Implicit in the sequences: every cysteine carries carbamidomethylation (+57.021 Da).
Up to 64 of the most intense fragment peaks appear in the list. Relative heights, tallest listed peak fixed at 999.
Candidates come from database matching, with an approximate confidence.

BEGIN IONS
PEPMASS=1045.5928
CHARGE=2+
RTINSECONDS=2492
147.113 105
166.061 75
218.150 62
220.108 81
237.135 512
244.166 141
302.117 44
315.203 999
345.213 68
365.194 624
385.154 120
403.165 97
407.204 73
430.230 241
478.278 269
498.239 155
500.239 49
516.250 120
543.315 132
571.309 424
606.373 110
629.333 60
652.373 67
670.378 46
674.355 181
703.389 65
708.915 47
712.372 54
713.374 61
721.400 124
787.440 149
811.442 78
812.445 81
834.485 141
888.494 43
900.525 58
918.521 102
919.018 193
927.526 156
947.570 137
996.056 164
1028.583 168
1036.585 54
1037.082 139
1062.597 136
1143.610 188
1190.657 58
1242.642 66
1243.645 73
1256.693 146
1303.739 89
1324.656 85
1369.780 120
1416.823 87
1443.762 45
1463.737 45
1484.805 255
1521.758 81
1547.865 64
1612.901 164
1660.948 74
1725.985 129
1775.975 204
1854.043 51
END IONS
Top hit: VHQLKDLLDQILMLDPAK - firm
Modified residues: none | Molecular formula: C94H160N24O27S | Calculated monoisotopic mass: 2089.1605 Da | Bond coverage: 17 of 17 | Source protein: Serine/threonine-protein kinase PRP4 homolog (PRP4K, Q13523) | Protein positions: 973-990 | Measured neutral mass: 2089.171 Da | Stretches of unproven order: none
Peak assignments: 147.113 y1, 218.150 y2, 315.203 y3, 430.230 y4, 543.315 y5, 674.355 y6, 787.440 y7, 900.525 y8, 1028.583 y9, 1143.610 y10, 1256.693 y11, 1369.780 y12, 1484.805 y13, 1612.901 y14, 1725.985 y15, 1854.043 y16, 927.526 y16^2, 996.056 y17^2, 237.135 b2, 365.194 b3, 478.278 b4, 606.373 b5, 721.400 b6, 834.485 b7, 947.570 b8, 1062.597 b9, 1190.657 b10, 1303.739 b11, 652.373 b11^2, 1416.823 b12, 708.915 b12^2, 1547.865 b13, 1660.948 b14, 1775.975 b15, 888.494 b15^2, 918.521 y16-H2O^2, 919.018 y16-NH3^2, 703.389 b6-H2O, 1036.585 precursor-H2O^2, 1037.082 precursor-NH3^2

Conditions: The sample under study is from Homo sapiens. Recorded for this sample: strain: HEK293T; material: cells; treatment: MAGED2 R446C bait; genotype: MAGED2 R446C. Peptides were generated by digestion with trypsin. Fragmentation | HCD.